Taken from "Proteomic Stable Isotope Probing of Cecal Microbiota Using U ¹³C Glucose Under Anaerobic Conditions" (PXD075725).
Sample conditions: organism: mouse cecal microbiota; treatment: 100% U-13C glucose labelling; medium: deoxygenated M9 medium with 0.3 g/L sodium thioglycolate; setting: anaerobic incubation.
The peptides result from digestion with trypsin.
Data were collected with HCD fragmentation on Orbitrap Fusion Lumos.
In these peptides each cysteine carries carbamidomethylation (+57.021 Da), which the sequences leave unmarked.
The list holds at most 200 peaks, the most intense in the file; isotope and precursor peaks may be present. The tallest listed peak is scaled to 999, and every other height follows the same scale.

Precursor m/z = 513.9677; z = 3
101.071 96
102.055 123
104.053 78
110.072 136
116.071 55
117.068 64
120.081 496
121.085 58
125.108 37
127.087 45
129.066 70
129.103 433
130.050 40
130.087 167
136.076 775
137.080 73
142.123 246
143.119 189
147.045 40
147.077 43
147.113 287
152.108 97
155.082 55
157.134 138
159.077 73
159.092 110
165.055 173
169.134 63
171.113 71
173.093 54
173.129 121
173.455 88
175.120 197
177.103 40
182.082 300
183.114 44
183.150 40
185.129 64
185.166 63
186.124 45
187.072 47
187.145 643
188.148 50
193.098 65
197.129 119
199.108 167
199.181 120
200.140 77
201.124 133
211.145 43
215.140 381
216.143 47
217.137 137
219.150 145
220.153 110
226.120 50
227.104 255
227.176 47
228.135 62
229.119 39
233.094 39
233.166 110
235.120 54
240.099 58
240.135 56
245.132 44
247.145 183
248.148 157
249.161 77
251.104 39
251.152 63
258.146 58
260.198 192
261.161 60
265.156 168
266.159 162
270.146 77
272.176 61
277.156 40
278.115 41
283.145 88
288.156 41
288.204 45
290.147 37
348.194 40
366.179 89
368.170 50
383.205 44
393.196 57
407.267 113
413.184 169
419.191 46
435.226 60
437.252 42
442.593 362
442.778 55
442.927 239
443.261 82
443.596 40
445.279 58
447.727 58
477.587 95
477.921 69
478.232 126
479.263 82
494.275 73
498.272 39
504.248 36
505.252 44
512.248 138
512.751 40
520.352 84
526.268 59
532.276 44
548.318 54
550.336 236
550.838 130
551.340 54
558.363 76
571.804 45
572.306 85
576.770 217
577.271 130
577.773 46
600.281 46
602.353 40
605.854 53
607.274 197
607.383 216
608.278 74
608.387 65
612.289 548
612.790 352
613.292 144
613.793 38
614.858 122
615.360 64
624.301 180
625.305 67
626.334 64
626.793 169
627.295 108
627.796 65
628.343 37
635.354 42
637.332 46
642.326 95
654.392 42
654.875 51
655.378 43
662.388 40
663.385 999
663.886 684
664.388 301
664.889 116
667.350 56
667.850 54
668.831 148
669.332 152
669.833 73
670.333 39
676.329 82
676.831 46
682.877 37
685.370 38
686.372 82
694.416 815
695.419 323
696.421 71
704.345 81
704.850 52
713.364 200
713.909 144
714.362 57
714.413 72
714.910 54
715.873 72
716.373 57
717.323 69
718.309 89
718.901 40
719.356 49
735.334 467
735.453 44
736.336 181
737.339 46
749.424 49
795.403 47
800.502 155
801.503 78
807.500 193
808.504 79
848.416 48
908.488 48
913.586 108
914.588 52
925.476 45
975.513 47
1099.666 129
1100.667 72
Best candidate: ITPEWINKLNALK
Match confidence: near certain
PTMs: none; Formula: C72H118N18O19; Error: -0.5 ppm; Matched intensity: 31%; Bond coverage: 10 of 12; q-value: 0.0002; Measured neutral mass: 1538.881 Da
Peak identities: 102.055 is imm(E), 129.103 is y1-H2O, 130.087 is y1-NH3, 147.113 is y1, 159.092 is imm(W), 187.145 is a2, 188.148 is a2 M+1, 197.129 is b2-H2O, 215.140 is b2, 216.143 is b2 M+1, 260.198 is y2, 413.184 is PEW internal, 442.593 is y11+++, 442.927 is y11+++ M+1, 443.261 is y11+++ M+2, 443.596 is y11+++ M+3, 445.279 is y4, 526.268 is PEWI internal, 548.318 is b9++, 550.336 is y9++, 550.838 is y9++ M+1, 551.340 is y9++ M+2, 558.363 is y5, 605.854 is y10-H2O++, 614.858 is y10++, 615.360 is y10++ M+1, 654.875 is y11-NH3++, 655.378 is y11-NH3++ M+1, 663.385 is y11++, 663.886 is y11++ M+1, 664.388 is y11++ M+2, 664.889 is y11++ M+3, 713.909 is y12++, 714.413 is y12++ M+1, 714.910 is y12++ M+2, 800.502 is y7, 801.503 is y7 M+1, 913.586 is y8, 914.588 is y8 M+1, 1099.666 is y9, 1100.667 is y9 M+1
Probable co-eluting peptide: IHDLYALAEEERDFATR/4 at m/z 513.01, with 175.120 is y1, 251.152 is b2, 366.179 is b3, 479.263 is b4, 494.275 is y4, 642.326 is b5, 713.364 is b6